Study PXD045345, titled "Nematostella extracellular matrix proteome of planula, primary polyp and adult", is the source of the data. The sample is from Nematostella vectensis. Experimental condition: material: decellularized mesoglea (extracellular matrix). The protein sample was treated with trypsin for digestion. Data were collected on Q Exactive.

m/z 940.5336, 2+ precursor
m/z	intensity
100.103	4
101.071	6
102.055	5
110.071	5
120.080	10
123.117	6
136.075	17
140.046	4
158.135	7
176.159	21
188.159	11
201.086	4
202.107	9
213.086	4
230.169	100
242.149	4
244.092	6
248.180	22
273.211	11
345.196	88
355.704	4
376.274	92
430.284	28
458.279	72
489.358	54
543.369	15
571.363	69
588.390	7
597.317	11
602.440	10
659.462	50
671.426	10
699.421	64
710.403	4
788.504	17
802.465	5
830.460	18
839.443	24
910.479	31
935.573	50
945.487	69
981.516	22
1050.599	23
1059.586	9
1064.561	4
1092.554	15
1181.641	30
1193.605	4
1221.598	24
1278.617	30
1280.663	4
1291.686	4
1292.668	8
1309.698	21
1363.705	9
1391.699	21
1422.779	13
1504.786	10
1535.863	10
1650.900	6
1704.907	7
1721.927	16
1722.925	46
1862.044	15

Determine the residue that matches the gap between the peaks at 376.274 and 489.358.
The match is leucine or isoleucine (L/I): gap 113.084, residue mass 113.084.

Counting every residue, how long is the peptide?
The peptide has 12 residues.

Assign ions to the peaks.
* 376.274 = y1
* 489.358 = y2
* 602.440 = y3
* 659.462 = y4
* 788.504 = y5
* 935.573 = y6
* 1050.599 = y7
* 1181.641 = y8
* 1309.698 = y9
* 1422.779 = y10
* 1535.863 = y11
* 345.196 = b1
* 458.279 = b2
* 571.363 = b3
* 699.421 = b4
* 830.460 = b5
* 945.487 = b6
* 1092.554 = b7
* 1221.598 = b8
* 1278.617 = b9
* 1391.699 = b10
* 1504.786 = b11
* 1291.686 = y9-H2O
* 1292.668 = y9-NH3
* 430.284 = a2
* 543.369 = a3
* 671.426 = a4
* 802.465 = a5
* 1064.561 = a7
* 1193.605 = a8
* 1363.705 = a10
* 242.149 = int(LQ)
* 101.071 = imm(Q)
* 102.055 = imm(E)
* 120.080 = imm(F)
* 230.169 = intact tag

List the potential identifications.
1. [TMT6plex]-DLLQMDFEGILK[TMT6plex] - firm, 99%

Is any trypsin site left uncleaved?
None.

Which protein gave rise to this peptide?
Rab GTPase-activating protein 1 (NEMVEDRAFT_v1g192360, A7SQA7), residues 604 to 615.

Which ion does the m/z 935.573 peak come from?
m/z 935.573 is identified as y6, representing the last 6 residues (FEGILK), charge 1+.